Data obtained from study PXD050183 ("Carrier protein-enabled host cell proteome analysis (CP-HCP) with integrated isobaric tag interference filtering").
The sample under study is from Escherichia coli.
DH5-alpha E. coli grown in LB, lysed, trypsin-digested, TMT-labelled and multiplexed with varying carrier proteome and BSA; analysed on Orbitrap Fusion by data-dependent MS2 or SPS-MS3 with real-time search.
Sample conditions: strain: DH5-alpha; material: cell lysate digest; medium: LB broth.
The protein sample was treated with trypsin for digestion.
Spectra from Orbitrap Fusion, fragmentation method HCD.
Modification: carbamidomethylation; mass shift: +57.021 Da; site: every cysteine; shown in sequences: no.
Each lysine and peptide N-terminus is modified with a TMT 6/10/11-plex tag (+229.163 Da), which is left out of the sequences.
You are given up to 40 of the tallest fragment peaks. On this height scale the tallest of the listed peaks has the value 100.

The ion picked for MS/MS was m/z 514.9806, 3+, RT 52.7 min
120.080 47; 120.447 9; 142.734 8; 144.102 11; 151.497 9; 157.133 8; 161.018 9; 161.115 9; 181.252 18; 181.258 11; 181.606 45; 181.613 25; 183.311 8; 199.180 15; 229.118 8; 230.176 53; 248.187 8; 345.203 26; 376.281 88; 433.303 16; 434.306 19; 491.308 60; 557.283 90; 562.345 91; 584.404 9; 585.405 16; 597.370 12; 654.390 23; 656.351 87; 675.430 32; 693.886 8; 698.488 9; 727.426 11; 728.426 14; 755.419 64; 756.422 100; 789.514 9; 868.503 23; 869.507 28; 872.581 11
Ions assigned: y1 = 376.281, y2 = 491.308, y3 = 562.345, y4 = 675.430, b1 = 345.203, b3 = 557.283, b4 = 656.351, b5 = 755.419, b6 = 868.503, a5 = 727.426
Likeliest peptide: DPDVVLLADK
P(correct): 0.99
Modifications: only the fixed ones
Elemental formula: C64[13C]8H121N13[15N]2O21
Precursor error: +8.4 ppm
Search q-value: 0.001
Taxon: Escherichia coli
Measured neutral mass: 1541.920 Da
Stretches of unproven order: P2-D3